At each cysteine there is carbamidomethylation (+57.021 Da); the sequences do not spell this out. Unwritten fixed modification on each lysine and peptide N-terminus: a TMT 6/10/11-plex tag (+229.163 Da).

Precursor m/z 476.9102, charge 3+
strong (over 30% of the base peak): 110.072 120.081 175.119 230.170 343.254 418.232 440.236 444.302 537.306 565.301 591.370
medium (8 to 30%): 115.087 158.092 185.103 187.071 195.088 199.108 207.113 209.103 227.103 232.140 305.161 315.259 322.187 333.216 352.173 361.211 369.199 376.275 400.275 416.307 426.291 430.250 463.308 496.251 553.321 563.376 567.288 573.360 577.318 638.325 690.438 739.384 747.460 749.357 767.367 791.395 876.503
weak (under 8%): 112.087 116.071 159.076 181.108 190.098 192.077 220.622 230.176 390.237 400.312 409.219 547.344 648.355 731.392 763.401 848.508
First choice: MGFPEAASSFR
Estimated probability: 99%
Formula: C61[13C]4H98N15[15N]O18S
Theoretical neutral mass: 1427.7070 Da
Mass error: +1.2 ppm
Intensity explained: 49%
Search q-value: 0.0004
Species: Homo sapiens
Precursor neutral mass: 1427.709 Da
Identified fragments:
112.087 → imm R-NH3
120.081 → imm F
158.092 → y1-NH3
159.076 → internal AS
175.119 → y1
199.108 → internal PE-CO
227.103 → internal PE
230.170 → intact tag
305.161 → y2-NH3
322.187 → y2
333.216 → a1
361.211 → b1
390.237 → a2
409.219 → y3
418.232 → b2
496.251 → y4
537.306 → a3
565.301 → b3
567.288 → y5
638.325 → y6
749.357 → y7-H2O
763.401 → a5
767.367 → y7
791.395 → b5
Apparently also in the isolation window: LTFVGELAHGR, 3+, precursor 476.94. Ions: y2 232.140, y3 369.199, y4 440.236, b2 444.302, y5 553.321, b3 591.370, b4 690.438, y7 739.384, b5 747.460, b6 876.503

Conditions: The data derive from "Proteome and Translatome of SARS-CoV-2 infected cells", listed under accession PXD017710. The sample is from Homo sapiens. Conditions of this sample: run type: fraction series; material: cells; fraction: 6. Proteins were cut into peptides with trypsin. Fragment spectra were generated by HCD and measured on Q Exactive HF.